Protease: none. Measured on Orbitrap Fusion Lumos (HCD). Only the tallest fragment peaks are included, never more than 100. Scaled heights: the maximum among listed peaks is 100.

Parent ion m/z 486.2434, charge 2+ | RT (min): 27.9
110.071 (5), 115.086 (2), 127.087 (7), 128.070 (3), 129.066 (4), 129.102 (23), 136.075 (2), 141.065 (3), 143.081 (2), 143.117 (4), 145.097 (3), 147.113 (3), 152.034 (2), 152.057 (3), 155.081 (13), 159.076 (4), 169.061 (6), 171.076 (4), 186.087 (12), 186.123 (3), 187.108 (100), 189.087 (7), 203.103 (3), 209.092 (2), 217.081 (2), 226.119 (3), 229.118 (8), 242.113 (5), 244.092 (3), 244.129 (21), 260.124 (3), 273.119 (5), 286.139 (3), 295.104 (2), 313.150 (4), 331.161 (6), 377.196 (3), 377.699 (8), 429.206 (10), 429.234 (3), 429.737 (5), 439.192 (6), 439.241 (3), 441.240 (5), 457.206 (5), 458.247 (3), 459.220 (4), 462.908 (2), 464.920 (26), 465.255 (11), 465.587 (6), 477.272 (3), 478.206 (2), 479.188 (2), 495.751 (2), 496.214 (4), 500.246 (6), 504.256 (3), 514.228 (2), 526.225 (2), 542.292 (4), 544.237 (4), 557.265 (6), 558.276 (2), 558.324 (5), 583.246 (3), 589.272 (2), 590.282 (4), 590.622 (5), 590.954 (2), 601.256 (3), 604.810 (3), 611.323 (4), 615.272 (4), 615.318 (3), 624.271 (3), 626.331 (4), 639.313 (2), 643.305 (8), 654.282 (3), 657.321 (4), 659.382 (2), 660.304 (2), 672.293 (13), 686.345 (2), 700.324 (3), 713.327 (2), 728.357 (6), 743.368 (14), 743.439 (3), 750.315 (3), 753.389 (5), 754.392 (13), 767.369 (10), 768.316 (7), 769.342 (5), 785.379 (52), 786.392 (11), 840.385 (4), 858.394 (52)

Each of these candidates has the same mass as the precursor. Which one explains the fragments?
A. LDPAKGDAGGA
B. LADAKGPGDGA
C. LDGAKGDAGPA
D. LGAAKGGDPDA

Option: C; peptide: LDGAKGDAGPA.

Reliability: almost certain, 99%
Labelled peaks: 127.087 is GP-28 internal | 129.066 is GA internal | 155.081 is GP internal | 186.123 is KG internal | 187.108 is y2 | 226.119 is y3-18 | 229.118 is b2 | 244.092 is DGA internal | 244.129 is y3 | 286.139 is b3 | 542.292 is b6 | 639.313 is b7-18 | 657.321 is b7 | 686.345 is y8 | 728.357 is b8 | 743.368 is y9 | 767.369 is b9-18 | 785.379 is b9 | 840.385 is y10-18 | 858.394 is y10